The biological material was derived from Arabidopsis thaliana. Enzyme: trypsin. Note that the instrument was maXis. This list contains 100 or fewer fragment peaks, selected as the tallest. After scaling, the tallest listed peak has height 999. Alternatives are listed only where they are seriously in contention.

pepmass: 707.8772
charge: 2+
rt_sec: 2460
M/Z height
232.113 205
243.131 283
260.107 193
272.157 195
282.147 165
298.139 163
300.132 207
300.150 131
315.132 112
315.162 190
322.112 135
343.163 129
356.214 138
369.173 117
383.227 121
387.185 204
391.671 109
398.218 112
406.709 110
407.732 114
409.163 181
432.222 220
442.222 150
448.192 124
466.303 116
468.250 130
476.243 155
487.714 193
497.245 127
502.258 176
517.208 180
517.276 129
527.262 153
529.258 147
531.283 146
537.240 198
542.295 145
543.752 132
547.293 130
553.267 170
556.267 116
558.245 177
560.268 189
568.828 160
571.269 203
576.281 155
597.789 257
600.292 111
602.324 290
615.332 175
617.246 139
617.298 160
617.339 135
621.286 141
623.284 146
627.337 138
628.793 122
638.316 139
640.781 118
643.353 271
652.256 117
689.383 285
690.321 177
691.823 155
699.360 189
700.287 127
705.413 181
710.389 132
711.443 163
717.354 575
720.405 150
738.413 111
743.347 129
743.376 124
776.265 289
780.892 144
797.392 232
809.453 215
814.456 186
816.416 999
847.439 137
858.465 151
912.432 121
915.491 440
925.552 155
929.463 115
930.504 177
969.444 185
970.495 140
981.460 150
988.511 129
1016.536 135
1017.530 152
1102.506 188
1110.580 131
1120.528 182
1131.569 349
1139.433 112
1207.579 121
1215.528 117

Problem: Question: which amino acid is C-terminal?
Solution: That is arginine (R).

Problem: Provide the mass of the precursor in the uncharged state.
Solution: (m/z − 1.00728) × 2 = 1413.740 Da.

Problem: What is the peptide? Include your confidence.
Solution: IAVDTVVN[+0.9840]AVGAER
P(correct): 99%

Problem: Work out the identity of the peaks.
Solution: 816.416 y8, 717.354 y7, 915.491 y9, 1131.569 y11, 602.324 y6, 432.222 y4, 699.360 precursor-NH3^2+, 531.283 y5, 1016.536 y10

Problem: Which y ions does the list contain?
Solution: y4, y5, y6, y7, y8, y9, y10 and y11.

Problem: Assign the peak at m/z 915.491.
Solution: The annotation at m/z 915.491 is y9, which stands for the last 9 residues (VVNAVGAER), charge 1+.

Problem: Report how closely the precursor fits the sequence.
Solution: Theory gives m/z 707.8805; the error is then -4.6 ppm.

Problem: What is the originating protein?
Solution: Ubiquitin carboxyl-terminal hydrolase 14 (UBP14, Q8L6Y1), residues 130 to 143 (not unique: other genes encoding it, 3).